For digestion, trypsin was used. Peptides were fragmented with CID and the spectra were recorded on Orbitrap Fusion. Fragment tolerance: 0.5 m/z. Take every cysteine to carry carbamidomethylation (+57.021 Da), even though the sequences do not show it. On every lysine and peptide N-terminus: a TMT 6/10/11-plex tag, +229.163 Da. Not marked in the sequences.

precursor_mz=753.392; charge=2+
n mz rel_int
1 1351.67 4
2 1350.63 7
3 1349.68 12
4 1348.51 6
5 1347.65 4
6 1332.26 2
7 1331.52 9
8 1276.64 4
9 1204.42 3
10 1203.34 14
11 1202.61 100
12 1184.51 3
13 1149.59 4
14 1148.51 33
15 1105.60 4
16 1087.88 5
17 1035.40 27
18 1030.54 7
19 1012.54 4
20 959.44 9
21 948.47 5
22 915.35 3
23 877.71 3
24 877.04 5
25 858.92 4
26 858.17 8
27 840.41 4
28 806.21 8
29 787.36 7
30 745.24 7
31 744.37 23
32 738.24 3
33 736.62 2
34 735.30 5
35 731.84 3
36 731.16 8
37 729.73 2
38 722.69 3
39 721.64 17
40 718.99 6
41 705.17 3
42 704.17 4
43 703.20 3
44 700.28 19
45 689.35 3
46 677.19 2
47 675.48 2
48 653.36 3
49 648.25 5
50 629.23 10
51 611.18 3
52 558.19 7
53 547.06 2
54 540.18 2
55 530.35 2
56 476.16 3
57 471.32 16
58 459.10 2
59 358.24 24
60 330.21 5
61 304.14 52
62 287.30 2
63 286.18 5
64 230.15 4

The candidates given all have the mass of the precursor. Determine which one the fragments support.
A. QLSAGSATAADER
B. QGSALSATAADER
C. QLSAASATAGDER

Final answer: C, QLSAASATAGDER.

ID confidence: firm
Marked peaks:
- y2-H2O+, 286.18
- y2+, 304.14
- a1+, 330.21
- b1+, 358.24
- y4-NH3+, 459.10
- b2+, 471.32
- y4+, 476.16
- a3+, 530.35
- b3-H2O+, 540.18
- y5+, 547.06
- b3+, 558.19
- b4-H2O+, 611.18
- b4+, 629.23
- y6+, 648.25
- b5+, 700.28
- p-H2O++, 744.37
- b6+, 787.36
- y8+, 806.21
- b7-H2O+, 840.41
- y10+, 948.47
- b8+, 959.44
- b9-H2O+, 1012.54
- b9+, 1030.54
- y11+, 1035.40
- y12+, 1148.51
- y12+ 13C, 1149.59
- b11-H2O+, 1184.51
- b11+, 1202.61
- b12+, 1331.52